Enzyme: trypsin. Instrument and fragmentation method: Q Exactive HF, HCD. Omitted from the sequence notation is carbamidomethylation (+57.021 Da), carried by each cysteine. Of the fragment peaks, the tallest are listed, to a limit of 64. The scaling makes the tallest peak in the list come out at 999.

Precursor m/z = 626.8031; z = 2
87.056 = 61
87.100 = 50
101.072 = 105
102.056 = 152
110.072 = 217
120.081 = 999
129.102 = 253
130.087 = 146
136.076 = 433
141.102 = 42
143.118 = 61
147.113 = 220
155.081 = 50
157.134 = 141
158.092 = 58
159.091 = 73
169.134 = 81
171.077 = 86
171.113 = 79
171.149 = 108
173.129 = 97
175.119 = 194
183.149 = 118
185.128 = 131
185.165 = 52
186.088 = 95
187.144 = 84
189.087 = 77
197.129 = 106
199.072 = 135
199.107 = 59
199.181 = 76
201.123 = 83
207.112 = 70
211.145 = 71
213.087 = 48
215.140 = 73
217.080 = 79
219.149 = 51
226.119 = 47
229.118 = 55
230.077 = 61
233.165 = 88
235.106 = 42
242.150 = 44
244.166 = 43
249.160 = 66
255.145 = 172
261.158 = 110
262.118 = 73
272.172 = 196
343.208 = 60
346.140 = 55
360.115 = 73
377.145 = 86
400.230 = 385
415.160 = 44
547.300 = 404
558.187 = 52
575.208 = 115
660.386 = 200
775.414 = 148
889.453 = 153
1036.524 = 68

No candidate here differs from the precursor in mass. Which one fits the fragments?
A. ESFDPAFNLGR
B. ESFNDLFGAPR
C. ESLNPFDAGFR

(B)

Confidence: firm
Ions assigned:
87.056: immonium N
102.056: a1
120.081: immonium F
158.092: y1-NH3
175.119: y1
189.087: a2
199.072: b2-H2O
201.123: internal-DL-CO
207.112: internal-SF-CO
217.080: b2
226.119: internal-GAP
229.118: internal-DL
230.077: internal-ND
233.165: internal-LF-CO
235.106: internal-SF
255.145: y2-NH3
261.158: internal-LF
262.118: internal-FN
272.172: y2
343.208: y3
346.140: b3-H2O
377.145: internal-FND
400.230: y4
547.300: y5
575.208: b5-H2O
660.386: y6
775.414: y7
889.453: y8
1036.524: y9